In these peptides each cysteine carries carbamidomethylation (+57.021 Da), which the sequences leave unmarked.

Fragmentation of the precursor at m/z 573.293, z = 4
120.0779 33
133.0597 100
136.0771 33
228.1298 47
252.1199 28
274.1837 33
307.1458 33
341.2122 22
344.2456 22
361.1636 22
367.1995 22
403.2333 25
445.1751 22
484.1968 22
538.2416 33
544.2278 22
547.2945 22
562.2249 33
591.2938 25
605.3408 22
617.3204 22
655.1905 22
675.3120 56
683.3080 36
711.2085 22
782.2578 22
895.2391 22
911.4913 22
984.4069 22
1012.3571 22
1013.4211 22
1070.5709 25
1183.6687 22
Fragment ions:
274.18  y2
403.23  y3
544.23  b5-H2O
562.22  b5
617.32  y5
675.31  b6
Call: M[Oxidation]VNSNLASVEELKEIDVEVR, probable
Modified residues: oxidation on M1
Formula: C96H164N26O36S
Calculated mass: 2289.1522 Da
Share of listed intensity explained: 20%
Bond coverage: 5 of 19
Source protein: Pyruvate dehydrogenase E1 component subunit alpha, somatic form, mitochondrial (Pdha1, P35486)
Organism: Mus musculus
Order not fixed by the main ion series: M1-N5, A7-I15, D16-V17, V19-R20

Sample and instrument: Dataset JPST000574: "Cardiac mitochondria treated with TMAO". Sample: Mus musculus. Recorded for this sample: run type: fraction series; material: cardiac mitochondria; extract: SDS-PAGE in-gel tryptic digest. The protease here was trypsin. These spectra were measured on TripleTOF 5600.